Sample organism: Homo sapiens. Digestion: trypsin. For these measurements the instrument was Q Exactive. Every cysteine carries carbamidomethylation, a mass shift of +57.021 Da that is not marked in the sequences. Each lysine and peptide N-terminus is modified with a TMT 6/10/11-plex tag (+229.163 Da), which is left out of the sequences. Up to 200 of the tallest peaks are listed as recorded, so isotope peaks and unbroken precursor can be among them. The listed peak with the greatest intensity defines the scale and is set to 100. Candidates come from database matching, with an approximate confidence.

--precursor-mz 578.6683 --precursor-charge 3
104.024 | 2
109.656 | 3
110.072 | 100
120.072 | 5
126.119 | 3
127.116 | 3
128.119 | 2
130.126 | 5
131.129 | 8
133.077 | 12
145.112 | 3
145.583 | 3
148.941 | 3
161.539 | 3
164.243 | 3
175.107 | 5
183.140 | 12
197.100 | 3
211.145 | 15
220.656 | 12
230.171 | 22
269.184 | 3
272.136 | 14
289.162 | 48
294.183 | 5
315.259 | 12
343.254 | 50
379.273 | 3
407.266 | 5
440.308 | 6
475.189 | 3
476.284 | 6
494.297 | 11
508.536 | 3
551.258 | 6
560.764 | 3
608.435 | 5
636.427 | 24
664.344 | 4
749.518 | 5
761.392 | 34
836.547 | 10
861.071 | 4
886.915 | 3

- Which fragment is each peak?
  [(110.072, "imm. H"), (126.119, "tag reporter"), (211.145, "internal-PI"), (230.171, "intact tag"), (272.136, "y_2-NH3"), (289.162, "y_2"), (294.183, "internal-PPV"), (315.259, "a_1"), (343.254, "b_1"), (407.266, "internal-PPVL"), (440.308, "b_2"), (494.297, "internal-PPVLS"), (551.258, "y_4"), (608.435, "a_4"), (636.427, "b_4"), (664.344, "y_5"), (749.518, "b_5"), (761.392, "y_6"), (836.547, "b_6")]

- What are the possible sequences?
  1. LPPVLSHPIFDNR (confidence 0.99)